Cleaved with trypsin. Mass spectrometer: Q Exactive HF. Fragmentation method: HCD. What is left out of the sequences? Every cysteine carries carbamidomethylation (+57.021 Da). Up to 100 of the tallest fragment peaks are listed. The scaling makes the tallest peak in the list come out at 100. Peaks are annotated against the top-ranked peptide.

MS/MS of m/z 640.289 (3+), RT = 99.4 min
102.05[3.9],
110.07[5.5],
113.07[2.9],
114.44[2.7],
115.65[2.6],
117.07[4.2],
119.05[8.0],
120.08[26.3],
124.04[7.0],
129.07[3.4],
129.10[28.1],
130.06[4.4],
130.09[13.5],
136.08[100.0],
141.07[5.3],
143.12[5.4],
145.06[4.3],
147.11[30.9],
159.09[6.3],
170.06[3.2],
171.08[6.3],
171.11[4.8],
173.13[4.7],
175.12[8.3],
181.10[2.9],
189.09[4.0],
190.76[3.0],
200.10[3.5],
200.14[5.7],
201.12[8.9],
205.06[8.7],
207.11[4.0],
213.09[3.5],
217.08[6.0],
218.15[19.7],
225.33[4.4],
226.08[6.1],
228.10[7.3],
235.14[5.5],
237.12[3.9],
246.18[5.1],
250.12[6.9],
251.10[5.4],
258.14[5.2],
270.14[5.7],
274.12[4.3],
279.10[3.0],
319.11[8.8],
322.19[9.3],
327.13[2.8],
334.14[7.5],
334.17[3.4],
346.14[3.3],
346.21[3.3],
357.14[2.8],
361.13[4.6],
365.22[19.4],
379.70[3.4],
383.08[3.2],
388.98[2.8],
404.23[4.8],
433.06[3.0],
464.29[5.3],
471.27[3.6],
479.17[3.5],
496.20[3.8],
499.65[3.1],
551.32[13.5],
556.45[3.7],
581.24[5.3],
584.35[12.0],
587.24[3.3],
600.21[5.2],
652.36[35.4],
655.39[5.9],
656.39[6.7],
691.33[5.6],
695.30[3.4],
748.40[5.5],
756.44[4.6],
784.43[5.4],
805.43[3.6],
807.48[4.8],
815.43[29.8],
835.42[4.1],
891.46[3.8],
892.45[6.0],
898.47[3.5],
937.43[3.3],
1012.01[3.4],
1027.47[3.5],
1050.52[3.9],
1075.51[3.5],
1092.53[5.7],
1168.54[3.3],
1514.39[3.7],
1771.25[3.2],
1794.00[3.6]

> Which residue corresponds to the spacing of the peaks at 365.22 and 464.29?
With a residue mass of 99.07, valine (V) matches the gap of 99.07.

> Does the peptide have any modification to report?
Yes, as follows: oxidation on M8.

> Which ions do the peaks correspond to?
147.11 = y1 +K; 218.15 = y2 +A; 365.22 = y3 +F; 464.29 = y4 +V; 551.32 = y5 +S; 652.36 = y6 +T; 815.43 = y7 +Y; 1092.53 = y9 +NY; 145.06 = b2 +GS; 361.13 = b4 +TD; 129.10 = y1-18; 130.09 = y1-17; 200.14 = y2-18; 201.12 = y2-17; 1075.51 = y9-17; 228.10 = b3-18; 117.07 = a2; 171.08 = ST-18 internal; 189.09 = ST internal; 205.06 = GM(+15.99) internal; 217.08 = TD internal; 251.10 = DY-28 internal; 279.10 = DY internal; 319.11 = GM(+15.99)N internal; 327.13 = YY internal; 334.17 = SVF internal; 120.08 = imm F; 136.08 = imm Y

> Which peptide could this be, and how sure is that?
GSTDYVGM(+15.99)NYYTSVFAK
Confidence: high, 99%

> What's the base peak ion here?
The peak at m/z 136.08 is imm Y: the immonium ion of tyrosine.

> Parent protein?
Beta-D-glucopyranosyl abscisate beta-glucosidase (BGLU18, Q9SE50, Arabidopsis thaliana), residues 341 to 357 (shared; other genes: 2).